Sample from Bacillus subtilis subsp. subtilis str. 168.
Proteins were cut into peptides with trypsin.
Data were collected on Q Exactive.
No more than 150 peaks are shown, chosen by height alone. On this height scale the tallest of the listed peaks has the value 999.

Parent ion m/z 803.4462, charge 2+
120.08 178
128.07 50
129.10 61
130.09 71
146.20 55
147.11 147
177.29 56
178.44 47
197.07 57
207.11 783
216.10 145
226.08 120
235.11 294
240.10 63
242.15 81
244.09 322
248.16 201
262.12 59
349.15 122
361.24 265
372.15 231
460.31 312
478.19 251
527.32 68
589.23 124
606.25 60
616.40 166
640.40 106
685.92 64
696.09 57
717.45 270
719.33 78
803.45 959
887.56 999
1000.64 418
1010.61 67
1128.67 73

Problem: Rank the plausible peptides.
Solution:
#1 SFNEQLGLTGVVLTK | 0.99

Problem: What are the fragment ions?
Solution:
y1: 147.11
y2: 248.16
y3: 361.24
y4: 460.31
y6: 616.40
y7: 717.45
y9: 887.56
y10: 1000.64
b2: 235.11
b3: 349.15
b4: 478.19
b5: 606.25
b6: 719.33
y1-H2O: 129.10
y1-NH3: 130.09
b5-NH3: 589.23
a2: 207.11
precursor++: 803.45
internal NE-CO: 216.10
internal NE-H2O: 226.08
internal QL: 242.15
internal NE: 244.09
internal FN: 262.12
internal NEQ: 372.15
imm(F): 120.08

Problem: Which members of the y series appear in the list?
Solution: y1, y2, y3, y4, y6, y7, y9 and y10.

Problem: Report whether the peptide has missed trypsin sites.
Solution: Count: 0.